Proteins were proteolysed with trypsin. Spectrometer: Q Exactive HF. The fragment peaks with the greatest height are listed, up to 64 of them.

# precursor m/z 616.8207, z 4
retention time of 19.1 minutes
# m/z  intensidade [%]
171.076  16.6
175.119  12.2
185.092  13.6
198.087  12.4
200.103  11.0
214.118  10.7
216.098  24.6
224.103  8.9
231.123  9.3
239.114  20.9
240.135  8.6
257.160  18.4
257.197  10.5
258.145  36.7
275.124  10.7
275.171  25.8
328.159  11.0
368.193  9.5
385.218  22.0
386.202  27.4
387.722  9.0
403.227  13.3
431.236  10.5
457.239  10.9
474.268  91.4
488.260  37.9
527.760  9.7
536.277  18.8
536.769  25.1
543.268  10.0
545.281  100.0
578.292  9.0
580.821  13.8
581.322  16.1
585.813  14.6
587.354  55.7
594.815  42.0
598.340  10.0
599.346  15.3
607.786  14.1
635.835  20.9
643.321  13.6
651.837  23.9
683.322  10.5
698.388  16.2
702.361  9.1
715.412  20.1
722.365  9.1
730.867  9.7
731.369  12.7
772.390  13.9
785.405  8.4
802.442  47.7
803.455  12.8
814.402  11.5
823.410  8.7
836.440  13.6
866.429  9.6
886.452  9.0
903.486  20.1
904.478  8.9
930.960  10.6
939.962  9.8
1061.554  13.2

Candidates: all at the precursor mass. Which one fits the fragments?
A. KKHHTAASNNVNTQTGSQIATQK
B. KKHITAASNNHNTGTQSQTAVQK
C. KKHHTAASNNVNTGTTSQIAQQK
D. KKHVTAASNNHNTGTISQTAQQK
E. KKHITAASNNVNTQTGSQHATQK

C fits best. Tally of matched b and y ions: 10 for A, 4 for B, 17 for C, 10 for D and 4 for E.

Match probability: 0.99
Fragment annotation: 198.087 (internal NT-H2O); 200.103 (internal AQ); 214.118 (internal NV); 216.098 (internal NT); 239.114 (internal HT); 257.160 (y2-H2O); 257.197 (b2); 258.145 (y2-NH3); 275.124 (internal HH); 275.171 (y2); 328.159 (internal NNV); 385.218 (y3-H2O); 386.202 (y3-NH3); 387.722 (b7^2); 403.227 (y3); 431.236 (b8^2); 457.239 (y4-NH3); 474.268 (y4); 488.260 (b9^2); 536.277 (b10-H2O^2); 536.769 (b10-NH3^2); 545.281 (b10^2); 585.813 (b11-H2O^2); 587.354 (y5); 594.815 (b11^2); 643.321 (b12-NH3^2); 651.837 (b12^2); 698.388 (y6-NH3); 702.361 (b13^2); 715.412 (y6); 722.365 (b14-NH3^2); 730.867 (b14^2); 731.369 (b14^2 isotope); 772.390 (b15-H2O^2); 802.442 (y7); 823.410 (b16-NH3^2); 866.429 (b17-H2O^2); 903.486 (y8); 1061.554 (y10)